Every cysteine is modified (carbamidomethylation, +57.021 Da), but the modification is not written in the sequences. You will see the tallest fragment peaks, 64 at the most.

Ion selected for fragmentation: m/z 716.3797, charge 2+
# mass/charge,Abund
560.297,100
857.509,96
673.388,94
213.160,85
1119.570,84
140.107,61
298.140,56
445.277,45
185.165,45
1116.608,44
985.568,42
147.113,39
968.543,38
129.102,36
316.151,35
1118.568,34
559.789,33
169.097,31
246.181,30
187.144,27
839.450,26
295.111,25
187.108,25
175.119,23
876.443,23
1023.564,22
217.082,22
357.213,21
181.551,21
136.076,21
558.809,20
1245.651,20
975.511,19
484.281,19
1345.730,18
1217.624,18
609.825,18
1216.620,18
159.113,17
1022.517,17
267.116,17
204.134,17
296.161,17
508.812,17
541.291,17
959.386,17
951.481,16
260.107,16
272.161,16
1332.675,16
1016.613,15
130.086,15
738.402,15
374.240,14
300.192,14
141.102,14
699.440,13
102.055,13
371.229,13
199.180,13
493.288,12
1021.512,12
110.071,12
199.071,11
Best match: VSEMQK[+56.0262]LDAQVK (high)
Explained intensity: 46%
Bond coverage: 10 of 11
Taxon: Homo sapiens
Observed mass: 1430.745 Da
Order not fixed by the main ion series: L7-D8
What each peak is: 102.055 -> imm(E), 129.102 -> y1-H2O, 130.086 -> y1-NH3, 147.113 -> y1, 159.113 -> a2, 169.097 -> b2-H2O, 187.108 -> b2, 199.071 -> int SE-H2O, 217.082 -> int SE, 246.181 -> y2, 260.107 -> int MQ, 298.140 -> b3-H2O, 316.151 -> b3, 357.213 -> y3-NH3, 374.240 -> y3, 445.277 -> y4, 484.281 -> y8-H2O++, 493.288 -> y8++, 558.809 -> y9++, 673.388 -> y6, 857.509 -> y7, 968.543 -> y8-NH3, 985.568 -> y8, 1116.608 -> y9, 1245.651 -> y10, 1332.675 -> y11

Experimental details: Species listed for the study: Escherichia coli and Homo sapiens. Experimental condition: strain: A549; material: cells; treatment: 4% formaldehyde fixation; dose: 1 mM labeling reagent; time: 30 min labeling; medium: Ham's F-12K with 10% FBS. Digestion: trypsin. Instrument = Orbitrap Eclipse; fragmentation = HCD.